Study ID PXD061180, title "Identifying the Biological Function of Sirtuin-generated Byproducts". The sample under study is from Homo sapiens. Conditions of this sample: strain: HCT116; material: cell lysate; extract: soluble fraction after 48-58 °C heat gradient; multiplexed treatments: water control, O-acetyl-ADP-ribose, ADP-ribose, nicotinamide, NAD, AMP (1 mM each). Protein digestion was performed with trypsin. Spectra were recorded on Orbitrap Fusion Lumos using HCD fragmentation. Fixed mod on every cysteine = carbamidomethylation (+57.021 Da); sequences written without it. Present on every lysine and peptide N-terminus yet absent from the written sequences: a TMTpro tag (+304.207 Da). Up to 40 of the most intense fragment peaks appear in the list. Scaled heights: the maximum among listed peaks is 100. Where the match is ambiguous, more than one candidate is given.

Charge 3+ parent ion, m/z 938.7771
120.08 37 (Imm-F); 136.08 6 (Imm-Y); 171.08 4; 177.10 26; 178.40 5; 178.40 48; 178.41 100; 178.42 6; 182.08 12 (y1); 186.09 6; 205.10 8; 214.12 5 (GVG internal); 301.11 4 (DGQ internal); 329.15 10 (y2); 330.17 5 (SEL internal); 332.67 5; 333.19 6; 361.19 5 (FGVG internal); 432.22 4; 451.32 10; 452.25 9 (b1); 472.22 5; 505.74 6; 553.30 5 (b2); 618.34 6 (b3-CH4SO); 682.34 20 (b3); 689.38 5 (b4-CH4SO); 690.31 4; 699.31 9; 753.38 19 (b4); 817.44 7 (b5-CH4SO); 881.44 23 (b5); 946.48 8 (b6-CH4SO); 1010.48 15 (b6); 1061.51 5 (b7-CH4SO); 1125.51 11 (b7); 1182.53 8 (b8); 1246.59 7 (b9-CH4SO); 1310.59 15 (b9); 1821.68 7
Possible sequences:
#1 M[Oxidation]TEAQEDGQSTSELIGQFGVGFY - 0.99
Bond coverage: 11 of 22; From protein: Endoplasmin (HSP90B1, P14625); Location: 178-200; Species: Homo sapiens; Termini: one end was not made by the enzyme; Stretches of unproven order: S10-G21